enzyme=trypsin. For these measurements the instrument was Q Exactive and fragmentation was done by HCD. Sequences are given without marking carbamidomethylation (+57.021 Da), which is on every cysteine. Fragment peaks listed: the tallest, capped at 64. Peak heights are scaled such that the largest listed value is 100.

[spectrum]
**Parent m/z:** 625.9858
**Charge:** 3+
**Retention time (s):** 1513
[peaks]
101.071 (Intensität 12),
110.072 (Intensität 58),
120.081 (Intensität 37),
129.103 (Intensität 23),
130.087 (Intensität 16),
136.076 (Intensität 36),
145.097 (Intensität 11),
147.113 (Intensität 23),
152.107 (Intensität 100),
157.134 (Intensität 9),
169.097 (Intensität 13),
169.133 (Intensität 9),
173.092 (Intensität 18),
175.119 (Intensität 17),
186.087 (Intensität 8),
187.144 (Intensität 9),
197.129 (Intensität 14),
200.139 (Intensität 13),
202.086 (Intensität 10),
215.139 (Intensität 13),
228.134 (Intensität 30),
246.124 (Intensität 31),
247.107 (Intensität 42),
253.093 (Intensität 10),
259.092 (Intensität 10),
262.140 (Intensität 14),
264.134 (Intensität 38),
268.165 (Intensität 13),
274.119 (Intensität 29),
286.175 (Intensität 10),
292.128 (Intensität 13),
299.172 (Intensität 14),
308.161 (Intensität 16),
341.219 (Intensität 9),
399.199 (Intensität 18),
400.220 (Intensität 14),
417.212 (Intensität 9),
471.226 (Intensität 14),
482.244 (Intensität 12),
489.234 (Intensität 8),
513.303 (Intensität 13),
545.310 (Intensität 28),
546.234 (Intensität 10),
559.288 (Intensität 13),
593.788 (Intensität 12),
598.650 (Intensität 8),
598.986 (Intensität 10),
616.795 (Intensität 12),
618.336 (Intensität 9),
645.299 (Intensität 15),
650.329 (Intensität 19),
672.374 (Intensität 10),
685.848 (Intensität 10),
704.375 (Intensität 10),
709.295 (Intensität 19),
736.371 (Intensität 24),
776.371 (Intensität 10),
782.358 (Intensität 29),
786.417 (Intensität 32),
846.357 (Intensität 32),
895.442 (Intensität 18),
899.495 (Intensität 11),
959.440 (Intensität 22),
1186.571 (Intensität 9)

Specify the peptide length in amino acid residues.
15 residues in total.

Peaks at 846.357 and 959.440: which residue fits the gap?
The difference is 113.083, which corresponds to leucine or isoleucine (L/I), residue mass 113.084.

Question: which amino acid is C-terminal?
Lysine [K].

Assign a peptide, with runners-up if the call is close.
QYITALNIIHYM(+15.99)HDK (very high, 99%)

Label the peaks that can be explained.
101.071 [a1] | 110.072 [immonium H] | 129.103 [y1-H2O] | 130.087 [y1-NH3] | 136.076 [immonium Y] | 145.097 [int(TA-CO)] | 147.113 [y1] | 173.092 [int(TA)] | 187.144 [int(IT-CO)] | 197.129 [int(IT-H2O)] | 200.139 [int(LN-CO)] | 215.139 [int(IT)] | 228.134 [int(LN)] | 253.093 [int(HD)] | 262.140 [y2] | 264.134 [a2] | 268.165 [int(ITA-H2O)] | 274.119 [b2-H2O] | 286.175 [int(ITA)] | 292.128 [b2] | 299.172 [int(ALN)] | 341.219 [int(LNI)] | 399.199 [y3] | 400.220 [int(TALN)] | 489.234 [b4-NH3] | 546.234 [y4] | 559.288 [b5-H2O] | 593.788 [y9 2+] | 645.299 [y5-CH4SO] | 650.329 [y10 2+] | 672.374 [b6-H2O] | 685.848 [y11 2+] | 704.375 [y12-CH4SO 2+] | 709.295 [y5] | 736.371 [y12 2+] | 782.358 [y6-CH4SO] | 786.417 [b7-H2O] | 846.357 [y6] | 895.442 [y7-CH4SO] | 899.495 [b8-H2O] | 959.440 [y7] | 1186.571 [y9]

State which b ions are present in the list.
b2.